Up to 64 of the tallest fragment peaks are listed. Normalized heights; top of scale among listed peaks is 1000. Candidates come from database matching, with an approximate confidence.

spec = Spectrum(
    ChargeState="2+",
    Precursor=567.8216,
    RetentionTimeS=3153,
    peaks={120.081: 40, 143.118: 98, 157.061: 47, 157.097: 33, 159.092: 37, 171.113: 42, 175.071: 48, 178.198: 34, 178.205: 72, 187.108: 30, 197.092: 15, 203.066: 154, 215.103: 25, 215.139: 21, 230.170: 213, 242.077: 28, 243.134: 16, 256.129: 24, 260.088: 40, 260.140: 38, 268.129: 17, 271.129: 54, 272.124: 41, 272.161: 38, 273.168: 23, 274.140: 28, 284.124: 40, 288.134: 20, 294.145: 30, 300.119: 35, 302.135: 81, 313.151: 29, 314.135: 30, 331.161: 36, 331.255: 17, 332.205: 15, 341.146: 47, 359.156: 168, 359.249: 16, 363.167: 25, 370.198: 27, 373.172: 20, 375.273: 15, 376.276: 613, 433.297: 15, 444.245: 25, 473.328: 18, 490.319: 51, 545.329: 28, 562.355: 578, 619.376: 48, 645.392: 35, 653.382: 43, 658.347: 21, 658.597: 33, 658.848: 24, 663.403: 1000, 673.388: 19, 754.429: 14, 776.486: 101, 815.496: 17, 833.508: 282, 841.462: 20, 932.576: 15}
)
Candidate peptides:
#1 SDVGITWK[TMT6plex] | 99%
Modifications: a TMT 6/10/11-plex tag on K8 | Formula: C49[13C]4H84N11[15N]O15 | Calculated mass: 1133.6284 Da | Precursor mass error: +0.2 ppm | Explained intensity: 80% | Bonds covered: 6 of 7 | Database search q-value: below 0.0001 | Measured neutral mass: 1133.629 Da
Peak annotations: 376.28 (y1), 562.36 (y2), 663.40 (y3), 776.49 (y4), 833.51 (y5), 932.58 (y6), 203.07 (b2), 302.14 (b3), 359.16 (b4), 359.25 (y1-NH3), 545.33 (y2-NH3), 645.39 (y3-H2O), 815.50 (y5-H2O), 284.12 (b3-H2O), 341.15 (b4-H2O), 175.07 (a2), 274.14 (a3), 331.16 (a4), 143.12 (int. GI-CO), 157.10 (int. VG), 171.11 (int. GI), 187.11 (int. DV-CO), 215.10 (int. DV), 215.14 (int. IT), 260.14 (int. TW-CO), 272.12 (int. DVG), 272.16 (int. GIT), 288.13 (int. TW), 159.09 (imm. W), 230.17 (intact tag)

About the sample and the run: The analysed material came from Mus musculus. Conditions of this sample: run type: fraction series; material: liver; genotype: Hlcs floxed; time: 24 h fasted; tmt mix: eGFP-injected control and iCre-injected Hlcs liver knockout; fraction: 15. The peptides come from proteins digested with trypsin. The measurements used Orbitrap Fusion Lumos as the mass spectrometer and HCD for fragmentation.